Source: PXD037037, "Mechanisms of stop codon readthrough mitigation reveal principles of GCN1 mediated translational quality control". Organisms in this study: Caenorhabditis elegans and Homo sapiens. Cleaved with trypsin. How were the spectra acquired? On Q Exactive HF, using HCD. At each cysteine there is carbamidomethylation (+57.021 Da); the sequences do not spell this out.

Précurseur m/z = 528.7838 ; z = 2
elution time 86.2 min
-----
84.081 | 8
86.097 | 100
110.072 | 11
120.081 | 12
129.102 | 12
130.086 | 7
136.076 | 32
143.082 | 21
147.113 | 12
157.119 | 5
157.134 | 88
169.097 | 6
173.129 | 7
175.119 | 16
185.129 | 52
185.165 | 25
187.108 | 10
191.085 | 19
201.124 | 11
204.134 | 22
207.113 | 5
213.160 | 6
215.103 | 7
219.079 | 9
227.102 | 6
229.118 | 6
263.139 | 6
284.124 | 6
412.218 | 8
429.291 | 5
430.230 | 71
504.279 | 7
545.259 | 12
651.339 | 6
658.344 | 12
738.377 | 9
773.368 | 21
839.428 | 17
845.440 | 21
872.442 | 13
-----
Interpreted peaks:
147.113,y1 +K
204.134,y2 +G
430.230,y4 +PE
545.259,y5 +D
658.344,y6 +L
773.368,y7 +D
872.442,y8 +V
185.129,b2 +AL
129.102,y1-H2O
130.086,y1-NH3
187.108,y2-NH3
412.218,y4-H2O
157.134,a2
185.165,internal-LV-CO
201.124,internal-DL-CO
213.160,internal-LV
215.103,internal-VD
227.102,internal-PE
229.118,internal-DL
284.124,internal-PEG
84.081,Imm-K-NH3
86.097,Imm-L/I
Proposed sequence: ALVDLDPEGK, probability 99%
Modifications: none
Formula: C46H77N11O17
Calculated mass: 1055.5499 Da
Mass error: +3.0 ppm
Bond coverage: 7 of 9
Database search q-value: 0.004
Taxon: Caenorhabditis elegans
Termini: one end was not made by the enzyme
Stretches of unproven order: A1-L2, P7-E8